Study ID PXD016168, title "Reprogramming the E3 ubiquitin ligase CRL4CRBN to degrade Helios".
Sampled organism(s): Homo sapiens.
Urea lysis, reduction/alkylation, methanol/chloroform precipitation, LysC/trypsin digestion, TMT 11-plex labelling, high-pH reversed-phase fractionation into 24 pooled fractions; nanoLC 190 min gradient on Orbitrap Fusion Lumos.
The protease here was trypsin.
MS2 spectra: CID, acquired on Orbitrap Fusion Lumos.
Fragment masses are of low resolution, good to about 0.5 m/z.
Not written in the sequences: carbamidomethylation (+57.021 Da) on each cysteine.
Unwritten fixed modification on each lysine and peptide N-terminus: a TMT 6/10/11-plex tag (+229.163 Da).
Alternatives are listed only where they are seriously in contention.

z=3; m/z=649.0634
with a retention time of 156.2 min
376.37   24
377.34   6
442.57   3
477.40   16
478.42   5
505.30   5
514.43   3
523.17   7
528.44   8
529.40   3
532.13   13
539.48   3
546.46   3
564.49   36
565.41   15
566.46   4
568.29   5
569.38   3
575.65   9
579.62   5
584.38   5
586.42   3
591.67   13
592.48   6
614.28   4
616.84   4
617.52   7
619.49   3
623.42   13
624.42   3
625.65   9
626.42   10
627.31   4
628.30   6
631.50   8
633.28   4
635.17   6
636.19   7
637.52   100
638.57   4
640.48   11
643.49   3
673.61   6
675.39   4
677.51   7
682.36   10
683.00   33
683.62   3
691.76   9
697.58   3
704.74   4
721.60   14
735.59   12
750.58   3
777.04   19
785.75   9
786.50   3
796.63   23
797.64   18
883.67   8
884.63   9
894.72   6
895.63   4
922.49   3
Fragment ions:
y1 376.37
y2 477.40
y3 564.49
y4 677.51
y8^2+ 532.13
y9^2+ 575.65
b3 584.38
b4 697.58
b5 796.63
b6 883.67
b9^2+ 591.67
b11^2+ 691.76
b13^2+ 785.75
y3-H2O 546.46
y1 iso1 377.34
y2 iso1 478.42
y3 iso1 565.41
Best hit: LQILVSPNSSLSTK
Conf.: 99%
Other candidates: none found
Modified residues: only the fixed ones
Formula: C81[13C]8H155N19[15N]2O26
Mass error: +1.2 ppm
Bond coverage: 9 of 13
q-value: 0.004
Protein match: Centrosomal protein of 192 kDa (CEP192, Q8TEP8)
Taxon: Homo sapiens
Neutral mass: 1944.168 Da
Order not shown by the fragments: L1-I3, P7-S9